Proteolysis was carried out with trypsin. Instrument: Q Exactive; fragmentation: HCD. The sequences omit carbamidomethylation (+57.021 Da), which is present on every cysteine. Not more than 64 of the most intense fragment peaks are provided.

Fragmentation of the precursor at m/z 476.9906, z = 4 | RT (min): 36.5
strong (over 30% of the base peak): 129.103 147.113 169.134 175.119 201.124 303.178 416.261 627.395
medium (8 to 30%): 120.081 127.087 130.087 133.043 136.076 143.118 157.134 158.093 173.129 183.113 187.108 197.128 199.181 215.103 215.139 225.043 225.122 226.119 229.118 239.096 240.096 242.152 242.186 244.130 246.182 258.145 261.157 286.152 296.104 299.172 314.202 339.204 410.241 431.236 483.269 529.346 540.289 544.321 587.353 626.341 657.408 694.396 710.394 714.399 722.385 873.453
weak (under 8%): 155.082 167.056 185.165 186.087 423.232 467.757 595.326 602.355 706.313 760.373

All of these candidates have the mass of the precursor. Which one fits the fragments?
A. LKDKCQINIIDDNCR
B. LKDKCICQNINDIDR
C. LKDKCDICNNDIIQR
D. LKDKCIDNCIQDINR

Choose C, LKDKCDICNNDIIQR.

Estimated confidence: near certain, 98%
Peak labels:
| m/z | ion |
|---|---|
| 133.043 | immonium C(cam) |
| 158.093 | y1-NH3 |
| 175.119 | y1 |
| 242.186 | b2 |
| 286.152 | y2-NH3 |
| 303.178 | y2 |
| 339.204 | b3-H2O |
| 416.261 | y3 |
| 529.346 | y4 |
| 760.373 | b6 |
| 873.453 | b7 |